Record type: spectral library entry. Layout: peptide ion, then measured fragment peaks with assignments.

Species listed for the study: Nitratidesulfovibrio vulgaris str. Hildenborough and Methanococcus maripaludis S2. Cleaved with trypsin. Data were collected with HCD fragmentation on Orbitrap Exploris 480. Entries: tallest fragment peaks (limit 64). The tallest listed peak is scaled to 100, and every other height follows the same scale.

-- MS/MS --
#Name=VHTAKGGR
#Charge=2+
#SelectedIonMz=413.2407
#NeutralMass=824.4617
Ion m/z,Int.,ion
110.072,23.23,Imm-H
129.103,23.49,
147.113,12.79,
166.062,18.23,
175.120,29.09,y1
213.099,26.48,
215.133,8.67,
220.111,14.66,
237.135,46.95,b2
241.816,9.71,
283.142,17.68,
300.131,13.88,
306.160,10.17,
316.171,10.94,
338.181,14.01,b3
342.186,14.57,
354.700,29.38,y7-H2O(2+)
363.703,44.83,y7(2+)
370.181,43.10,
396.200,37.39,
404.232,33.41,precursor-H2O(2+)
488.297,23.01,y5
495.767,9.53,
589.344,100.00,y6
611.307,14.75,
622.333,11.59,
778.244,8.78,
Certainty: 98%

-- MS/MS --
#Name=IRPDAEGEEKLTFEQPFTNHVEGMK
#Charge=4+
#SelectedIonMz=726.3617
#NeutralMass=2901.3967
Ion m/z,Int.,ion
101.071,34.68,Imm-Q
102.055,33.30,Imm-E
110.072,17.67,Imm-H
120.081,23.27,Imm-F
129.103,85.69,y1-H2O
130.087,16.94,y1-NH3
147.113,29.58,y1
185.129,14.99,
217.135,15.67,
240.136,15.19,
244.094,15.86,
249.125,13.24,internal TF
253.167,28.77,b2-NH3
270.194,28.11,b2
303.215,14.22,
335.176,20.39,y3
444.248,20.91,
464.219,18.39,y4
482.273,20.22,b4
553.312,15.28,b5
563.286,30.92,y5
580.284,79.00,y10(2+)
610.820,20.95,b11-H2O(2+)
619.825,42.66,b11(2+)
635.307,13.66,y11-H2O(2+)
635.802,30.78,y11-NH3(2+)
654.381,13.42,
661.344,17.05,b12-H2O(2+)
670.349,35.31,b12(2+)
682.355,34.35,b6
694.902,25.30,
700.346,27.22,y6
717.851,18.51,
721.864,17.26,precursor-H2O(4+)
722.108,49.06,precursor-NH3(4+)
722.354,67.77,b7-NH3
734.875,14.94,b13-H2O(2+)
735.380,15.89,b13-H2O(2+) 13C
739.379,17.12,b7
743.884,38.84,b13(2+)
782.370,12.76,y13(2+)
799.400,16.74,b14-H2O(2+)
808.405,57.11,b14(2+)
814.392,32.27,y7
816.918,23.74,
832.894,24.67,y14(2+)
840.443,16.11,
841.446,16.59,
863.435,16.22,b15-H2O(2+)
863.924,22.98,b15-NH3(2+)
868.420,54.30,b8
872.435,65.86,b15(2+)
874.467,19.15,
876.098,20.64,
889.435,16.67,y15(2+)
915.440,59.31,y8
925.483,14.31,
931.984,22.08,
997.472,93.55,b9
998.014,16.37,
1014.485,20.91,
1062.508,26.26,y9
1125.557,20.79,b10
1159.562,100.00,y10
Certainty: 99%